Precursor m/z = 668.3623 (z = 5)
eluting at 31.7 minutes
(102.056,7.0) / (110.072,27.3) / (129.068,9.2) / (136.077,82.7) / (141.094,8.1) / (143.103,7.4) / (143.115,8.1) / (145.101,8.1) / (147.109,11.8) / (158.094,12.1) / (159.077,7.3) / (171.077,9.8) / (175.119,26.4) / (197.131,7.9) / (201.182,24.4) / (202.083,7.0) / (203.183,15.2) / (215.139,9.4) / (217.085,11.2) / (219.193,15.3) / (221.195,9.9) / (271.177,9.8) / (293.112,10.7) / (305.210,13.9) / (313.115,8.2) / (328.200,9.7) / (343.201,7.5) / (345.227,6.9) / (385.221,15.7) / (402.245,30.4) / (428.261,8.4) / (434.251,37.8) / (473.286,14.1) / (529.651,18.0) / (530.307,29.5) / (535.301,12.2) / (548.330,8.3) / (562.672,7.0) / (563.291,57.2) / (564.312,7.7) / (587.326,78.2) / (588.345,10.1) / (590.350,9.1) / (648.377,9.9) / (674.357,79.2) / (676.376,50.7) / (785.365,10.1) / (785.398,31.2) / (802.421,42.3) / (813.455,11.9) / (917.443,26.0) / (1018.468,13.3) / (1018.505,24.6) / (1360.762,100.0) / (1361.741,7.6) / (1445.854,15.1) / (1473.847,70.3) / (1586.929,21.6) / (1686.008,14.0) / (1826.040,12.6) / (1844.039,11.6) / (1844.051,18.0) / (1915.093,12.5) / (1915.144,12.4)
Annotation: y1 at 175.119 | y3 at 345.227 | y4 at 402.245 | y5 at 473.286 | y6 at 530.307 | y7 at 587.326 | y8 at 674.357 | y9 at 802.421 | y10 at 917.443 | y11 at 1018.505 | b1 at 434.251 | b2 at 563.291 | b3 at 676.376 | b4 at 813.455 | b6 at 1360.762 | b7 at 1473.847 | b8 at 1586.929 | b8^3 at 529.651 | b9 at 1686.008 | b9^3 at 562.672 | b11 at 1844.051 | b12 at 1915.093 | y1-NH3 at 158.094 | y2-NH3 at 271.177 | y3-NH3 at 328.200 | y4-NH3 at 385.221 | y9-NH3 at 785.398 | b11-H2O at 1826.040 | a2 at 535.301 | a3 at 648.377 | a7 at 1445.854 | internal-TG at 159.077 | internal-SGG at 202.083 | internal-IT at 215.139 | internal-YE at 293.112 | internal-K[iTRAQ8plex]D at 548.330 | immonium E at 102.056 | immonium H at 110.072 | immonium Y at 136.077 | cleaved tag at 305.210
Potential peptides: {"[iTRAQ8plex]-EEIHK[iTRAQ8plex]DLLVTGAYEITDQSGGAGGLR": "99%"}
Mods: an iTRAQ 8-plex tag on the N-terminus and an iTRAQ 8-plex tag on K5 | Precursor mass error: -0.7 ppm | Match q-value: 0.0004 | Precursor neutral mass: 3336.775 Da | Residues the ladder does not order: K5-D6, T10-G11, Y13-I15, G24-L25

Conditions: Organism: Mus musculus. Conditions of this sample: material: cultured fibroblast cells; time: 24 h treatment; medium: DMEM with 10% fetal bovine serum; mixed in run: normal NIH-3T3 and Ras-transformed NIH-3T3 cells treated with vehicle (DMSO), geldanamycin, PU-H71 or pochoxime A. The proteins were cleaved with trypsin. The instrument was TripleTOF 5600.